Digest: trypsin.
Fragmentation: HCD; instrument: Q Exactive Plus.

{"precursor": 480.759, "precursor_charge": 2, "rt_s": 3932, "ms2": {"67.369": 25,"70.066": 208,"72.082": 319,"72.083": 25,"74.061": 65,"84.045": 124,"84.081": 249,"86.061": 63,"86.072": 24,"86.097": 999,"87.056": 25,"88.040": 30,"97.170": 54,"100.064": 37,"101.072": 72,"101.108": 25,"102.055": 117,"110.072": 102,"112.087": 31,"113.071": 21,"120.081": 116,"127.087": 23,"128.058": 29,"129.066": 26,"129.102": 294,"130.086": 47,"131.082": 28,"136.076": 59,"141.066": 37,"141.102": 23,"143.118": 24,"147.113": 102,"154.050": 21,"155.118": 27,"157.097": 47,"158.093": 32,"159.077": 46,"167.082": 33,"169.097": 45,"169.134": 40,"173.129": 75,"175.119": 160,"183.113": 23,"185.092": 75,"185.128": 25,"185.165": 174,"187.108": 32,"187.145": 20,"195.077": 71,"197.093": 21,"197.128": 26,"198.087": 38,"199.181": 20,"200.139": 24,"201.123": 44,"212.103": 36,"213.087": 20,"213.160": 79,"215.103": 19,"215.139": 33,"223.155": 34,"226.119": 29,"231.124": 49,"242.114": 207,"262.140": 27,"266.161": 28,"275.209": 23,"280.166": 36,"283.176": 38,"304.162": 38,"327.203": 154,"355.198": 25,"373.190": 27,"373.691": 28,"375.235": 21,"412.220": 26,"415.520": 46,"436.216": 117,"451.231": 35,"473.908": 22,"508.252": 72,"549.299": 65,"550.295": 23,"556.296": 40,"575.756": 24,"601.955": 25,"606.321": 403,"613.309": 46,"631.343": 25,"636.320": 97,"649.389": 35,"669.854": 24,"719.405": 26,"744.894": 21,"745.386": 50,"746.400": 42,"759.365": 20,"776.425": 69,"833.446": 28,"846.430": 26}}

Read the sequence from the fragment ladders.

For the precursor at m/z 480.759 in charge state 2+, the neutral mass is 959.503 Da.

y series read C-terminus first; origin at water plus a proton (19.018):
y1 175.119: +156.101 = R
y ion 436.216: +261.097 = a gap consistent with F + N, or M(+15.99) + N
y ion 549.299: +113.083 = L/I
y ion 606.321: +57.022 = G
y ion 719.405: +113.084 = L/I
y ion 776.425: +57.020 = G
y ion 833.446: +57.021 = G
MH+ - last y ion: 127.06 = T with the terminal +26.02

Stepping through the b ions from the N-terminus, beginning from a proton (1.007):
b2 185.092: +184.085 = a gap consistent with P + S
b3 242.114: +57.022 = G
b4 355.198: +113.084 = L/I
b5 412.220: +57.022 = G

Reading, N- to C-terminus: (+26.02)-TGGLGL<gap 261.097>R (unresolved stretches are given as masses). Read L as L or I.

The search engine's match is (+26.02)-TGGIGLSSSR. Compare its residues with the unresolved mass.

Gap 261.097 -> SSS (261.096)
The peptide's calculated mass is 959.504 Da.

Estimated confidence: 90%
Ions assigned:
imm(T): 74.061
imm(L/I): 86.097
imm(R-NH3): 112.087
a2: 157.097
y1-NH3: 158.093
b2-H2O: 167.082
y1: 175.119
b2: 185.092
b3: 242.114
a4: 327.203
b4: 355.198
b5: 412.220
y4: 436.216
y5: 549.299
y6: 606.321
y7: 719.405
y8: 776.425
y9: 833.446